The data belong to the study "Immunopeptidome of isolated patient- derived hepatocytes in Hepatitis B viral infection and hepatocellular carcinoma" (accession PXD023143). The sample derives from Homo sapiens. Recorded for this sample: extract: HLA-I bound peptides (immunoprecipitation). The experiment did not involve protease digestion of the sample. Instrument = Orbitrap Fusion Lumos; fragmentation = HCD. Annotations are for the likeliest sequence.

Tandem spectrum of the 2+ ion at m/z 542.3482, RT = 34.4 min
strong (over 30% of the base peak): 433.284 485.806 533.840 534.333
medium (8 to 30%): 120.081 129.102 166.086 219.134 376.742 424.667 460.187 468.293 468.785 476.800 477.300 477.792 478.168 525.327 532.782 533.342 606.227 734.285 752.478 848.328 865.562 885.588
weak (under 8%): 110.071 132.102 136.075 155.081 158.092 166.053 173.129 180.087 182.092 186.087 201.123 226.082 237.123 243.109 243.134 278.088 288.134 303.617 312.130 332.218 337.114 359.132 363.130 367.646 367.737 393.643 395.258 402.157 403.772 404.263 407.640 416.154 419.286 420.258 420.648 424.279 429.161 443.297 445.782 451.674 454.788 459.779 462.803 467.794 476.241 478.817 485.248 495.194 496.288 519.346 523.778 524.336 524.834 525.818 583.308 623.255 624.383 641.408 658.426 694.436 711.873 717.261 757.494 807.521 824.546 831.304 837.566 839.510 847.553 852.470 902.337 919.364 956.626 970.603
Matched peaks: 132.10: y1 | 219.13: y2 | 332.22: y3 | 970.60: y8 | 485.81: y8^2 | 496.29: b4 | 624.38: b5 | 752.48: b6 | 376.74: b6^2 | 865.56: b7 | 433.28: b7^2 | 476.80: b8^2 | 201.12: y2-H2O | 367.74: b6-H2O^2 | 847.55: b7-H2O | 424.28: b7-H2O^2 | 467.79: b8-H2O^2 | 468.29: a4 | 837.57: a7 | 533.34: precursor-H2O^2 | 533.84: precursor-NH3^2 | 477.30: b8^2 isotope
Ranked matches:
1. IPREKKISI - 99%
Chemical formula: C49H90N14O13
Theoretical neutral mass: 1082.6812 Da
Error: +0.6 ppm
Share of listed intensity explained: 39%
Bonds covered: 6 of 8
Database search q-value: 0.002
From protein: SPATS2-like protein (SPATS2L, Q9NUQ6)
Measured neutral mass: 1082.682 Da
Residues whose order the peaks leave open: P2-E4
Likely co-fragmented peptide: QAKVRKLEL [z=2] - 658.43: y5 | 757.49: y6 | 824.55: b7 | 885.59: y7 | 956.63: y8